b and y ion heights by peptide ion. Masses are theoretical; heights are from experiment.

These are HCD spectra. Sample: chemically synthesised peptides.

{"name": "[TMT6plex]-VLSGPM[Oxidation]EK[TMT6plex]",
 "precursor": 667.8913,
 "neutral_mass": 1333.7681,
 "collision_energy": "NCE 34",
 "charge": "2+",
 "mz": [329.239, 375.207, 376.276, 403.718, 442.323, 447.234, 503.776, 505.318, 529.355, 586.376, 749.406, 806.428, 830.464, 893.460, 959.507, 1006.544],
 "intensity": [999, 43, 358, 43, 619, 22, 43, 109, 434, 293, 98, 141, 119, 228, 54, 195],
 "label": ["b1", "y4++", "y1", "y5++", "b2", "y6++", "y7++", "y2", "b3", "b4", "y4", "y5", "b6", "y6", "b7", "y7"]}

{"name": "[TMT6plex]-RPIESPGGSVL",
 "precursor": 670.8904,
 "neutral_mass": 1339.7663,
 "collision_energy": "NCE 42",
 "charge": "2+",
 "mz": [132.102, 231.170, 386.271, 406.745, 455.271, 483.782, 512.293, 529.298, 555.809, 605.343, 616.330, 725.451, 812.483, 955.509, 966.557, 1023.578, 1110.610],
 "intensity": [170, 210, 410, 260, 110, 500, 999, 110, 889, 120, 20, 250, 170, 20, 90, 200, 260],
 "label": ["y1", "y2", "b1", "b5++", "b6++", "b7++", "b8++", "y6", "b9++", "b10++", "y7", "b4", "b5", "y10", "b7", "b8", "b9"]}

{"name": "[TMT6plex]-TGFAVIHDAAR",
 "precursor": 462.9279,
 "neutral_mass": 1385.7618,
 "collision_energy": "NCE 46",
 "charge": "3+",
 "mz": [175.119, 246.156, 285.143, 317.193, 331.218, 388.239, 432.220, 535.308, 569.279, 606.345, 682.363, 705.413, 781.432, 818.497],
 "intensity": [390, 50, 120, 460, 120, 470, 310, 999, 190, 649, 60, 100, 10, 10],
 "label": ["y1", "y2", "y5++", "y3", "b1", "b2", "y4", "b3", "y5", "b4", "y6", "b5", "y7", "b6"]}

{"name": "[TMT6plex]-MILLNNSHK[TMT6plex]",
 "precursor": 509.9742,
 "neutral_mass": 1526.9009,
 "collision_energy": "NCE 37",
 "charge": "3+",
 "mz": [257.171, 300.687, 357.708, 361.211, 376.276, 414.730, 471.272, 474.295, 513.335, 527.814, 584.356, 587.379, 600.367, 700.463, 714.410, 814.506, 828.453, 928.549, 941.537, 1015.581, 1054.621],
 "intensity": [460, 170, 60, 270, 899, 50, 30, 669, 549, 20, 10, 999, 230, 420, 100, 290, 90, 80, 30, 50, 10],
 "label": ["y2++", "y3++", "y4++", "b1", "y1", "y5++", "y6++", "b2", "y2", "y7++", "y8++", "b3", "y3", "b4", "y4", "b5", "y5", "b6", "y6", "b7", "y7"]}

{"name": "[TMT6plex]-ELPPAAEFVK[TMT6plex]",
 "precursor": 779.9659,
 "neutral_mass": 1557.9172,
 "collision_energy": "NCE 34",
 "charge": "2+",
 "mz": [359.213, 376.276, 472.297, 475.344, 495.795, 544.321, 569.350, 600.863, 622.413, 737.440, 751.455, 808.477, 822.492, 893.529, 937.519, 990.582, 1084.588, 1087.635, 1183.656, 1200.719],
 "intensity": [669, 240, 789, 90, 70, 589, 120, 30, 160, 60, 110, 50, 80, 70, 90, 270, 60, 999, 60, 130],
 "label": ["b1", "y1", "b2", "y2", "y7++", "y8++", "b3", "y9++", "y3", "b5", "y4", "b6", "y5", "y6", "b7", "y7", "b8", "y8", "b9", "y9"]}

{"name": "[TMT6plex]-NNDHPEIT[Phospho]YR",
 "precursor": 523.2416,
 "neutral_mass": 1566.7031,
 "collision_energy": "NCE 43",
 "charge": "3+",
 "mz": [175.119, 338.182, 344.213, 355.675, 404.201, 458.256, 468.722, 573.283, 710.342],
 "intensity": [220, 140, 130, 90, 40, 190, 60, 999, 110],
 "label": ["y1", "y2", "b1", "b4++", "b5++", "b2", "b6++", "b3", "b4"]}

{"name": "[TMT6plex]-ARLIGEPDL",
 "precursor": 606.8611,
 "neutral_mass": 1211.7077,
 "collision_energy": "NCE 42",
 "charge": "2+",
 "mz": [132.102, 247.129, 301.207, 342.242, 344.182, 370.753, 435.274, 457.308, 483.800, 541.314, 570.393, 683.477, 740.498, 869.541, 912.515, 1081.620],
 "intensity": [124, 319, 144, 124, 762, 258, 999, 206, 391, 834, 62, 51, 165, 381, 10, 51],
 "label": ["y1", "y2", "b1", "b4++", "y3", "b5++", "b6++", "b2", "b7++", "b8++", "b3", "b4", "b5", "b6", "y8", "b8"]}

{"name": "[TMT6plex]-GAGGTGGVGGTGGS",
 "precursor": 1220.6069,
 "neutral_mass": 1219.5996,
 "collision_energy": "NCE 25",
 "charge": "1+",
 "mz": [287.192, 358.229, 415.250, 435.183, 472.272, 573.319, 630.341, 648.295, 687.362, 749.342, 786.431, 806.364, 843.452, 863.385, 900.474, 934.422, 1001.521, 1058.543, 1115.564],
 "intensity": [40, 180, 100, 40, 120, 340, 240, 50, 200, 40, 999, 40, 400, 190, 190, 90, 350, 210, 290],
 "label": ["b1", "b2", "b3", "y6", "b4", "b5", "b6", "y9", "b7", "y10", "b8", "y11", "b9", "y12", "b10", "y13", "b11", "b12", "b13"]}

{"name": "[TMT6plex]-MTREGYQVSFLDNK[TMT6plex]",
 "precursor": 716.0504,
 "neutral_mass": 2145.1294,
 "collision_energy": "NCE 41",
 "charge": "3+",
 "mz": [309.683, 361.211, 374.205, 376.276, 402.715, 462.258, 484.247, 490.319, 548.276, 597.811, 605.346, 641.327, 714.861, 718.430, 771.403, 828.916, 865.498, 952.530, 967.487, 1095.545, 1281.646, 1656.825],
 "intensity": [40, 80, 50, 999, 60, 100, 90, 839, 539, 190, 529, 370, 110, 230, 70, 240, 170, 210, 140, 150, 50, 50],
 "label": ["b3++", "b1", "b4++", "y1", "b5++", "b2", "b6++", "y2", "b7++", "b8++", "y3", "b9++", "b10++", "y4", "b11++", "b12++", "y5", "y6", "b6", "b7", "b9", "b12"]}

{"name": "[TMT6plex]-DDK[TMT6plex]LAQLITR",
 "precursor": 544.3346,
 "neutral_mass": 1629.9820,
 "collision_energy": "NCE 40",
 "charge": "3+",
 "mz": [175.119, 276.167, 345.197, 389.251, 409.245, 460.224, 465.787, 501.305, 502.335, 565.335, 586.390, 621.877, 630.393, 643.903, 678.419, 701.430, 728.942, 814.515, 1129.662],
 "intensity": [440, 60, 130, 50, 120, 270, 190, 340, 60, 999, 400, 549, 70, 200, 150, 220, 150, 60, 30],
 "label": ["y1", "y2", "b1", "y3", "b3++", "b2", "b4++", "b5++", "y4", "b6++", "y8++", "b7++", "y5", "y9++", "b8++", "y6", "b9++", "y7", "b6"]}

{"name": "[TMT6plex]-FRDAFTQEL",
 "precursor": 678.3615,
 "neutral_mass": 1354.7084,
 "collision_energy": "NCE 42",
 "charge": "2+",
 "mz": [132.102, 261.145, 360.206, 377.239, 433.740, 484.264, 490.251, 533.340, 548.293, 612.814, 648.367, 719.404, 866.472, 967.520, 979.484, 1095.578, 1224.621],
 "intensity": [999, 54, 540, 378, 567, 675, 81, 243, 972, 297, 486, 243, 270, 297, 27, 135, 27],
 "label": ["y1", "y2", "b4++", "b1", "b5++", "b6++", "y4", "b2", "b7++", "b8++", "b3", "b4", "b5", "b6", "y8", "b7", "b8"]}